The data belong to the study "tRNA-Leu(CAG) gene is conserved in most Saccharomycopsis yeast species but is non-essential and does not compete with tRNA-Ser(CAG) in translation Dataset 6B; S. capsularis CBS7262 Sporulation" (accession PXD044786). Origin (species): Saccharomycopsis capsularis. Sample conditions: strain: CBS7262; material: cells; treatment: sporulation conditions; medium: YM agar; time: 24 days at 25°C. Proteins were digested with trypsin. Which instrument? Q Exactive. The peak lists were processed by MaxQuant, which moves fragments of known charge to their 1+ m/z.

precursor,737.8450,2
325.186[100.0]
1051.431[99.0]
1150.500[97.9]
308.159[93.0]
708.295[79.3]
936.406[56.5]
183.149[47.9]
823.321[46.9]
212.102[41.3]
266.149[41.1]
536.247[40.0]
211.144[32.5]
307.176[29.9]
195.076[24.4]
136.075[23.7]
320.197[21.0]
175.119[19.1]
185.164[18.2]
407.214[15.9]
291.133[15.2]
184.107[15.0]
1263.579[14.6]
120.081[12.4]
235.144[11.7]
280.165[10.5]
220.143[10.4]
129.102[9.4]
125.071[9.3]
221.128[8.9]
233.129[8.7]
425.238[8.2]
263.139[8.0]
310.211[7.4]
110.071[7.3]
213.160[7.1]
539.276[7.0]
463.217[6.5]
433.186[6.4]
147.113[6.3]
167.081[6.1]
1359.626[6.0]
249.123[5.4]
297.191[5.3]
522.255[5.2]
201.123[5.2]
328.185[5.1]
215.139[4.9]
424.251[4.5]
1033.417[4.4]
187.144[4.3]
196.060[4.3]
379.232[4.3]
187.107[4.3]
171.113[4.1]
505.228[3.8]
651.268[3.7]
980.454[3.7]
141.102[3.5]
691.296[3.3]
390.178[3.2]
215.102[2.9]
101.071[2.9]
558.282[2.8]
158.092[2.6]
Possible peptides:
1) NPVVELDGDEMTR - 99%
Mods: none; Formula: C60H99N17O24S; Theoretical neutral mass: 1473.6770 Da; Error: -1.0 ppm; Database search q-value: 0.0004; Protein match: Isocitrate dehydrogenase [NADP] (DASC09_003080, A0AAV5QFL7); Residues whose order the peaks leave open: N1-P2, V3-E5, E10-T12
Peak labels: y1-NH3 (158.092); y1 (175.119); a2 (184.107); b2-NH3 (195.076); b2 (212.102); VVE internal (328.185); y3-NH3 (390.178); PVVE internal (425.238); b5-NH3 (522.255); y4 (536.247); b5 (539.276); y5 (651.268); y6 (708.295); y7 (823.321); y8 (936.406); y11 (1263.579)